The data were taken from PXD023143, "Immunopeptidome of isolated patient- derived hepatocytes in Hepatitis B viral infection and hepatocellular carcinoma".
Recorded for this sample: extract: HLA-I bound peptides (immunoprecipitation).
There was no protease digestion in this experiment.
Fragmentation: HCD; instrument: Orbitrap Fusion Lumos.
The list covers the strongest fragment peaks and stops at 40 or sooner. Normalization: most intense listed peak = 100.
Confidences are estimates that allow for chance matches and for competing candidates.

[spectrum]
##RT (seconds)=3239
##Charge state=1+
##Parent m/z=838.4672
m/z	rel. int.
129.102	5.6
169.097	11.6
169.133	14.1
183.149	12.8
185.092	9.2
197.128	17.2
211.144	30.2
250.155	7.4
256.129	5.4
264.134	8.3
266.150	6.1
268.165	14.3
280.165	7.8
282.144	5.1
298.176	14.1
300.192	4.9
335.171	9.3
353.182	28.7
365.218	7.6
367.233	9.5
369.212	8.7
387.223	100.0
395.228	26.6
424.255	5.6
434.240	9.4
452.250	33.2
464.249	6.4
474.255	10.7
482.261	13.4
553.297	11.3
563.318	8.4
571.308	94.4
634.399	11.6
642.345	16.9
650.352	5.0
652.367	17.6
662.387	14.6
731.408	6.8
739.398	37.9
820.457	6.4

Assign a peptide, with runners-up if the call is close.
VPAPSPLSA
Assignment confidence: 99%

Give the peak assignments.
internal PA = 169.097, a2+ = 169.133, internal PL-CO = 183.149, internal PS = 185.092, b2+ = 197.128, internal PL = 211.144, internal APS = 256.129, internal PSP-H2O = 264.134, internal PAP = 266.150, b3+ = 268.165, internal SPL-H2O = 280.165, internal PSP = 282.144, internal SPL = 298.176, internal PAPS = 353.182, b4+ = 365.218, y4-H2O+ = 369.212, y4+ = 387.223, internal PSPL = 395.228, a5+ = 424.255, b5-H2O+ = 434.240, b5+ = 452.250, y5+ = 474.255, internal PSPLS = 482.261, y6-H2O+ = 553.297, internal PAPSPL = 563.318, y6+ = 571.308, y7+ = 642.345, b7+ = 662.387, b8-H2O+ = 731.408, y8+ = 739.398, precursor-H2O+ = 820.457